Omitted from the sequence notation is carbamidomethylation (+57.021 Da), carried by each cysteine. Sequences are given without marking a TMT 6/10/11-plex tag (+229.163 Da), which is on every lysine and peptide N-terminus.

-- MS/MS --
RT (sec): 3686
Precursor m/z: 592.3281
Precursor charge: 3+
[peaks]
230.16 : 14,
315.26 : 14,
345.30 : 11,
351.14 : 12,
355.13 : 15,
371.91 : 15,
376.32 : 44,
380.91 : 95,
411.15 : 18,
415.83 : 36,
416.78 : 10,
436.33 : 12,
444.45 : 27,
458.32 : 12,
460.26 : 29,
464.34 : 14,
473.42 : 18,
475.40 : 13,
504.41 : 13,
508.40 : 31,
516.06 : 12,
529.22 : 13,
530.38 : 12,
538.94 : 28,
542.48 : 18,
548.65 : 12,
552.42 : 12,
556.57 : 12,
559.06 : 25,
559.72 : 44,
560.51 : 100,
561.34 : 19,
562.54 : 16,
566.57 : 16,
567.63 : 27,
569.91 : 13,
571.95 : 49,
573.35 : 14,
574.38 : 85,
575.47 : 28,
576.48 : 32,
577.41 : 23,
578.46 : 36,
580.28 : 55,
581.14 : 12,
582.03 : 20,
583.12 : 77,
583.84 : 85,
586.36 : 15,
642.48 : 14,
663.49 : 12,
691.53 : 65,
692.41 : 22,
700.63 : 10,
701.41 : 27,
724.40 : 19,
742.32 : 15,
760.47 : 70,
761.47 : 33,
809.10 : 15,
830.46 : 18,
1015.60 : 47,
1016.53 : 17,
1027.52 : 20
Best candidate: GSQAGAEGQPSTVK - 99%
Precursor mass error: -0.1 ppm; Explained intensity: 35%; Bond coverage: 7 of 13; From protein: BCL-6 corepressor-like protein 1 (BCORL1, Q5H9F3); Position in protein: 770-783; Taxon: Homo sapiens; Order not shown by the fragments: G1-E7
Matched peaks: [(376.32, "y1"), (380.91, "y5++"), (415.83, "b7++"), (444.45, "b8++"), (458.32, "y2-NH3"), (473.42, "y7++"), (475.40, "y2"), (508.40, "b9++"), (573.35, "b4 or y9++"), (576.48, "y3"), (663.49, "y4"), (691.53, "b13-H2O++"), (700.63, "b13++"), (701.41, "b6 or y12++"), (760.47, "y5"), (761.47, "y5 iso1"), (830.46, "b7"), (1015.60, "b9"), (1016.53, "b9 iso1")]

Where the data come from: The material is from Homo sapiens. Digestion protease: trypsin. Recorded with CID fragmentation (instrument: Orbitrap Fusion). Expect fragment mass errors of up to 0.5 m/z.